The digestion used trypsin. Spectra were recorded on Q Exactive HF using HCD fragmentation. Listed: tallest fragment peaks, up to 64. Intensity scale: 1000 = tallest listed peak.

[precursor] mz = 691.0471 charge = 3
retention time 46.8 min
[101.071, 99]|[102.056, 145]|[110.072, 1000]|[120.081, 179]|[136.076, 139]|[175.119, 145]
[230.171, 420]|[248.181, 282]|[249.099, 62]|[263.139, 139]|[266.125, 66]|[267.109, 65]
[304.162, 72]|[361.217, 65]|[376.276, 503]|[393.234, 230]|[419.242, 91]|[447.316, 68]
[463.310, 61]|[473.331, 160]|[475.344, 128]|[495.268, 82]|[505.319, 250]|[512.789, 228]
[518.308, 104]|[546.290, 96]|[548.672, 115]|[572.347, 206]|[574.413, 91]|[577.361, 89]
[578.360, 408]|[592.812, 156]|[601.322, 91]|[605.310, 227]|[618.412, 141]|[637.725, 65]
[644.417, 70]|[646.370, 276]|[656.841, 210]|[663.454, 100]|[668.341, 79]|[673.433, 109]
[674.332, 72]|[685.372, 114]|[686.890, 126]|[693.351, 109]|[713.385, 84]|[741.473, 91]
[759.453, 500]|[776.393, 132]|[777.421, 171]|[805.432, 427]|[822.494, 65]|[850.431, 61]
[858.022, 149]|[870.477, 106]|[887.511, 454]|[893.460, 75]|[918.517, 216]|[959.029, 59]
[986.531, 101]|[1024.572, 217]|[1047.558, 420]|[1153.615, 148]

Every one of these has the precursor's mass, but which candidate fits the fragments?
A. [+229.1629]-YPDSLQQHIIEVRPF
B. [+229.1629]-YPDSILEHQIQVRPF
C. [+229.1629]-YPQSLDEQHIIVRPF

[+229.1629]-YPDSILEHQIQVRPF (B).

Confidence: 99%
Ion assignments: immonium Q (101.071), immonium E (102.056), immonium H (110.072), immonium F (120.081), immonium Y (136.076), whole tag (230.171), EH-H2O internal (249.099), y2 (263.139), HQ internal (266.125), EH internal (267.109), b1 (393.234), y3 (419.242), y8 2+ (512.789), y4 (518.308), b8 2+ (592.812), b3 (605.310), y5 (646.370), b9 2+ (656.841), b4-H2O (674.332), prec-NH3 3+ (685.372), b10 2+ (713.385), y6 (759.453), b11 2+ (777.421), b5 (805.432), y7-NH3 (870.477), y7 (887.511), b6 (918.517), y8 (1024.572), b7 (1047.558), y9 (1153.615)